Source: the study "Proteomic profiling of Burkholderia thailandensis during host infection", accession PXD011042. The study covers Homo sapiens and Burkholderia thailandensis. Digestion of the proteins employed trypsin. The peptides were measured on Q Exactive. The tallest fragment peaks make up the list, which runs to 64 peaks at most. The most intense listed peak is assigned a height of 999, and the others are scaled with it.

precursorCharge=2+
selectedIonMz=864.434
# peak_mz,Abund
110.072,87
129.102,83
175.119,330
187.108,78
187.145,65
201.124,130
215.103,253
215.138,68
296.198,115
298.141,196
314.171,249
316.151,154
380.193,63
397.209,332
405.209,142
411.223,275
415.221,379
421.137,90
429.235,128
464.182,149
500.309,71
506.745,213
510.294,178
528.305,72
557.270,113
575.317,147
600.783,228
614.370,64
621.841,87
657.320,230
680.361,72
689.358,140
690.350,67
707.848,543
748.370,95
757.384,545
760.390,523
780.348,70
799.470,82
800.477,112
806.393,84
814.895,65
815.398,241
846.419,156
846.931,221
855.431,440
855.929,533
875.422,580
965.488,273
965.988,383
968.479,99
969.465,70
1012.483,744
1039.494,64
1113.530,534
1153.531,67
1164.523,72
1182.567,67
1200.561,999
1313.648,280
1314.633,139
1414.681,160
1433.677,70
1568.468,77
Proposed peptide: VDVTLSTHDANGLTER, 0.99
Molecular formula: C71H118N22O28; Matched intensity: 77%; Cleavages seen: 13 of 15; Organism: Burkholderia thailandensis; Measured neutral mass: 1726.853 Da; Residues whose order the peaks leave open: G12-L13, T14-E15
Peaks accounted for:
mz,ion
175.119,y1
405.209,y3
575.317,y5
689.358,y6
760.390,y7
875.422,y8
1012.483,y9
506.745,y9++
1113.530,y10
557.270,y10++
1200.561,y11
600.783,y11++
1313.648,y12
657.320,y12++
1414.681,y13
707.848,y13++
757.384,y14++
814.895,y15++
215.103,b2
314.171,b3
415.221,b4
528.305,b5
968.479,b9
1039.494,b10
1153.531,b11
1182.567,y11-H2O
748.370,y14-H2O++
806.393,y15-NH3++
397.209,b4-H2O
510.294,b5-H2O
187.108,a2
500.309,a5
855.431,precursor-H2O++
855.929,precursor-NH3++
187.145,internal TL-CO
201.124,internal VT
215.138,internal TL
298.141,internal DVT-H2O
316.151,internal DVT
429.235,internal DVTL
110.072,H immonium